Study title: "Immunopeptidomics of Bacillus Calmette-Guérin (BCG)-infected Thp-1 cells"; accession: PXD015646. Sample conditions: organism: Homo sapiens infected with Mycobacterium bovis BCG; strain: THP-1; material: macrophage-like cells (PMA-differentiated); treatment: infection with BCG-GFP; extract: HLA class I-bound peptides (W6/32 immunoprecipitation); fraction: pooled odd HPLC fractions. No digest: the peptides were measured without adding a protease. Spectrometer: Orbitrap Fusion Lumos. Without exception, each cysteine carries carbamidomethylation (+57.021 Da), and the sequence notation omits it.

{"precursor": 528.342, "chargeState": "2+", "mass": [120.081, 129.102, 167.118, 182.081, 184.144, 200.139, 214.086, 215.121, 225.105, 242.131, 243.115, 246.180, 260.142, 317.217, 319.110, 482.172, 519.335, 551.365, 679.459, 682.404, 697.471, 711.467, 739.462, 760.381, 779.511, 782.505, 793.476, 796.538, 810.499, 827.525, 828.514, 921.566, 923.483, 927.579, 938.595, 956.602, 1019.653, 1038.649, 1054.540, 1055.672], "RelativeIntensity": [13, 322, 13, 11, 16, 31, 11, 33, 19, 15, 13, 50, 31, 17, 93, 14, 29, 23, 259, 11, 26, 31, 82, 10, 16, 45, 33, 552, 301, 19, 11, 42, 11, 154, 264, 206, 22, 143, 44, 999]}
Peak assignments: 242.13 is b2-H2O, 243.12 is b2-NH3, 246.18 is y2, 260.14 is b2, 317.22 is y3, 519.34 is precursor-H2O++, 551.37 is int PRLIA, 679.46 is int PRLIAK, 711.47 is a6, 739.46 is b6, 779.51 is y7-NH3, 782.51 is a7, 793.48 is b7-NH3, 796.54 is y7, 810.50 is b7, 921.57 is b8-NH3, 927.58 is y8, 938.60 is b8, 1055.67 is precursor
Proposed sequence: KMPRLIAKV [almost certain]
Modified residues: none | Cleavages seen: 5 of 8 | Measured neutral mass: 1054.669 Da | Order not shown by the fragments: P3-I6